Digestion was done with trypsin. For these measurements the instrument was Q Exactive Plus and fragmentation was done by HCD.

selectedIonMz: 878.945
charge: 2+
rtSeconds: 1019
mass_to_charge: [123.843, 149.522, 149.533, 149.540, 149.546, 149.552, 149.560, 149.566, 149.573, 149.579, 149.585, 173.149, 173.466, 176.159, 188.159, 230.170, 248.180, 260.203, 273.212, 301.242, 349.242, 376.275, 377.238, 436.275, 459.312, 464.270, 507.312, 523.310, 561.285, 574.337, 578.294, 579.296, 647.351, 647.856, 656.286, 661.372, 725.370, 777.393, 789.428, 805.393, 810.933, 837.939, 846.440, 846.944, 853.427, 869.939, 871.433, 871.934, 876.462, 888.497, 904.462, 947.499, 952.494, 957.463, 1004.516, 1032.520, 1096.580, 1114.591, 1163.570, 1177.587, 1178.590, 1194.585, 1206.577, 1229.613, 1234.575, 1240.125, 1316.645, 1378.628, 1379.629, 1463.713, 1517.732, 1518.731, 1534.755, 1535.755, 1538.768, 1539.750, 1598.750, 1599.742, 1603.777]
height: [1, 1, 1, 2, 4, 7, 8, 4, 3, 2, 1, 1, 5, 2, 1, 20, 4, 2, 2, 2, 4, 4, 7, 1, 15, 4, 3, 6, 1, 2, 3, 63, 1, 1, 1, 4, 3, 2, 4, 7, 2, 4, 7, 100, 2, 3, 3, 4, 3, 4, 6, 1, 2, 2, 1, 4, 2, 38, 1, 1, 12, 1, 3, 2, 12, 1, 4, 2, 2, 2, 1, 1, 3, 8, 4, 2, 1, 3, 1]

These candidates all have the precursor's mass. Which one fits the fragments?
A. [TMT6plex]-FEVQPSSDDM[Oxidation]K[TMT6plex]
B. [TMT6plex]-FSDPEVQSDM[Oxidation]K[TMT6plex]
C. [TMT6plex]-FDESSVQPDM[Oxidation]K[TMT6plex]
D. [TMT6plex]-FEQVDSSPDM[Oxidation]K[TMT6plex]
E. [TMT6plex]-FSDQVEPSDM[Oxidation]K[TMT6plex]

The peptide is [TMT6plex]-FSDPEVQSDM[Oxidation]K[TMT6plex] (B). Counting the matched b and y ions gives 5 for A, 13 for B, 4 for C, 4 for D and 9 for E.

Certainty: near certain
Interpreted peaks:
y1 376.275
y2 523.310
y4 725.370
y5 853.427
y6 952.494
y8 1178.590
b1 377.238
b2 464.270
b3 579.296
b5 805.393
b6 904.462
b7 1032.520
b9 1234.575
y2-64 459.312
y3-64 574.337
y4-64 661.372
y5-64 789.428
y6-64 888.497
y8-64 1114.591
y9-64 1229.613
y10-64 1316.645
b3-18 561.285
a1 349.242
a2 436.275
a5 777.393
a6 876.462
a7 1004.516
a9 1206.577
prec-64^2+ 846.944
prec-18^2+ 869.939
PEVQSD internal 656.286
intact tag 230.170